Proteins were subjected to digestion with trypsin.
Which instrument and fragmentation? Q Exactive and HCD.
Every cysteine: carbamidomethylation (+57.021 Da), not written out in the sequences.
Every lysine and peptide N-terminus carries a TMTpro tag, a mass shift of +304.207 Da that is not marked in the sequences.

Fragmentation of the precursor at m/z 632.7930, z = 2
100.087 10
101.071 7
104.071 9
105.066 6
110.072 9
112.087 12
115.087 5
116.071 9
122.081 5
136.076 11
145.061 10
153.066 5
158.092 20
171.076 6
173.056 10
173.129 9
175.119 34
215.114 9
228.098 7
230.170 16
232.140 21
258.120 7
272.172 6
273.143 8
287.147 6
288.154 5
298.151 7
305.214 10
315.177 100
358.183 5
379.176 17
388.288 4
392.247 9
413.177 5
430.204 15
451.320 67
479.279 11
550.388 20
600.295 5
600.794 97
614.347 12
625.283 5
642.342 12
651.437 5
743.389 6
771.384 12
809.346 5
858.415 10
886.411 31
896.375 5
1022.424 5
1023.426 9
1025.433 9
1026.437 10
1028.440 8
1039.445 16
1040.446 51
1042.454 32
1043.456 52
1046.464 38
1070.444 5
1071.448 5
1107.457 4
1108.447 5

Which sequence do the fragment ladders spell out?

Precursor m/z 632.7930, charge 2+, neutral mass 1263.571 Da.

y series read C-terminus first; origin at water plus a proton (19.018):
y1 175.119: +156.101 = R
y2 232.140: +57.021 = G
y3 379.176: +147.036 = M(+15.99)
From the last y ion to the intact peptide (MH+): 885.40 = unidentified residues

The b series goes from the N-terminus, and its starting value is a proton (1.007):
b1 392.247: +391.240 = S with the terminal +304.21
b2 479.279: +87.032 = S
b3 642.342: +163.063 = Y
b4 771.384: +129.042 = E
b5 886.411: +115.027 = D
(MH+ - H2O) less the final b ion: 360.16 = unidentified residues

The peptide in the match is SSYEDM(ox)GR, at 1263.573 Da by calculation.

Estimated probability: 0.99
Explained peaks: y3-64 = 315.177; prec-64^2+ = 600.794; y1 = 175.119; b5 = 886.411; y2 = 232.140; y1-17 = 158.092; y3 = 379.176; y4-64 = 430.204; b4 = 771.384; b3 = 642.342; a3 = 614.347; immonium R-17 = 112.087; b2 = 479.279; immonium Y = 136.076; intact tag = 305.214; a5 = 858.415; b1 = 392.247; y2-17 = 215.114; a4 = 743.389; y7-64 = 809.346